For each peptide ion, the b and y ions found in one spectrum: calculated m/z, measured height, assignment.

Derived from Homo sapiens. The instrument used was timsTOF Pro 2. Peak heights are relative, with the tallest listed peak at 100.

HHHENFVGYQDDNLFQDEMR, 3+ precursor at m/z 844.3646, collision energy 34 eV
275.125	25	b2
306.159	20	y2
328.138	64	b5^2
401.673	66	b6^2
435.202	84	y3
451.207	88	b7^2
469.724	40	y7^2
479.718	60	b8^2
541.227	25	b4
550.229	48	y4
561.249	73	b9^2
625.279	42	b10^2
655.270	19	b5
678.288	26	y5
682.792	100	b11^2
705.801	12	y11^2
740.305	46	b12^2
787.333	59	y12^2
797.327	81	b13^2
802.338	20	b6
815.844	74	y13^2
825.356	57	y6
853.869	21	b14^2
865.378	42	y14^2
901.406	24	b7
927.403	61	b15^2
938.440	47	y7
938.912	22	y15^2
958.428	23	b8
991.432	22	b16^2
995.934	54	y16^2
1052.483	38	y8
1060.455	21	y17^2
1113.467	52	b18^2
1121.491	37	b9
1167.510	12	y9
1282.537	12	y10

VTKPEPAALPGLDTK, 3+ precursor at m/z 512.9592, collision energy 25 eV
248.160	20	y2
315.676	72	y6^2
326.687	28	b6^2
362.205	37	b7^2
363.187	27	y3
372.219	26	y7^2
397.724	34	b8^2
454.266	39	b9^2
476.271	6	y4
491.782	19	y10^2
533.293	15	y5
555.314	27	b5
630.346	100	y6
645.359	13	b13^2
668.877	23	y13^2
719.401	12	y14^2
723.404	25	b7
743.430	30	y7
794.441	43	b8
814.467	14	y8
907.525	21	b9
1208.652	12	y12

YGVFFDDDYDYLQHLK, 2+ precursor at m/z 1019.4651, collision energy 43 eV
221.092	38	b2
260.197	47	y2
320.160	77	b3
397.256	65	y3
467.229	20	b4
525.314	33	y4
614.297	100	b5
638.398	62	y5
729.324	88	b6
801.462	58	y6
959.378	18	b8
1079.552	18	y8
1237.468	33	b10

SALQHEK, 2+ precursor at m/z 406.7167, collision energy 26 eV
276.155	29	y2
400.219	11	b4
413.214	79	y3
537.278	66	b5
541.273	97	y4
654.357	100	y5
725.394	44	y6

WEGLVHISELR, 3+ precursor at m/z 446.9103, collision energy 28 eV
288.203	48	y2
377.714	58	y6^2
417.246	41	y3
504.278	54	y4
512.301	58	y9^2
576.822	62	y10^2
617.362	21	y5
754.421	100	y6
853.489	36	y7

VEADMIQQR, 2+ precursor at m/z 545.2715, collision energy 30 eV
229.118	19	b2
300.155	22	b3
303.178	33	y2
415.182	16	b4
431.236	50	y3
544.320	44	y4
546.223	4	b5
659.307	18	b6
675.361	11	y5
790.388	40	y6
861.425	100	y7
990.467	18	y8

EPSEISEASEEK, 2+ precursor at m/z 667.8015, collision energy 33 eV
314.135	59	b3
405.198	60	y3
443.177	53	b4
492.230	41	y4
556.261	24	b5
563.267	69	y5
643.293	12	b6
692.310	43	y6
779.342	100	y7
892.426	48	y8
1021.468	11	y9
1059.448	42	b10
1108.500	27	y10

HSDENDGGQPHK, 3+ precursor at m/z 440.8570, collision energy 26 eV
225.098	54	b2
283.656	75	y5^2
284.172	46	y2
292.109	27	b5^2
340.125	27	b3
349.622	64	b6^2
381.224	100	y3
469.168	65	b4
566.305	23	y5
583.211	56	b5
592.252	63	y11^2
623.326	28	y6
698.238	43	b6
738.353	10	y7
755.259	11	b7
812.281	47	b8
852.396	65	y8

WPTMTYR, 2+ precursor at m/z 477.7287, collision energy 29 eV
284.139	35	b2
338.182	28	y2
385.187	29	b3
439.230	14	y3
570.270	42	y4
671.318	55	y5
768.371	100	y6

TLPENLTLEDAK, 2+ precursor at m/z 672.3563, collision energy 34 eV
215.139	12	b2
218.150	46	y2
333.177	60	y3
462.219	44	y4
555.277	23	b5
575.304	36	y5
668.361	12	b6
676.351	54	y6
789.435	100	y7
903.478	21	y8
1032.521	65	y9
1129.573	59	y10

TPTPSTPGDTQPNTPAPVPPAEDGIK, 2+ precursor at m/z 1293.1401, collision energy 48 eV
432.245	52	y4
585.288	92	b6
682.341	98	b7
826.430	83	y8
854.389	100	b9
1083.495	21	b11
1093.589	21	y11
1294.591	50	b13

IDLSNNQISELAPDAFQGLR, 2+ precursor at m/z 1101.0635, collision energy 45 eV
345.224	85	y3
429.234	100	b4
473.283	64	y4
543.277	16	b5
620.352	59	y5
657.320	39	b6
691.389	16	y6
785.379	72	b7
806.416	18	y7
898.463	33	b8
903.468	80	y8
974.505	69	y9
1087.589	57	y10
1216.632	41	y11
1227.622	16	b11
1298.659	34	b12
1303.664	36	y12

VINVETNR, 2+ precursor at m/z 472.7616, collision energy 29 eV
213.160	10	b2
327.203	13	b3
390.210	18	y3
426.271	19	b4
519.252	36	y4
618.321	16	y5
656.361	5	b6
732.363	100	y6
845.448	18	y7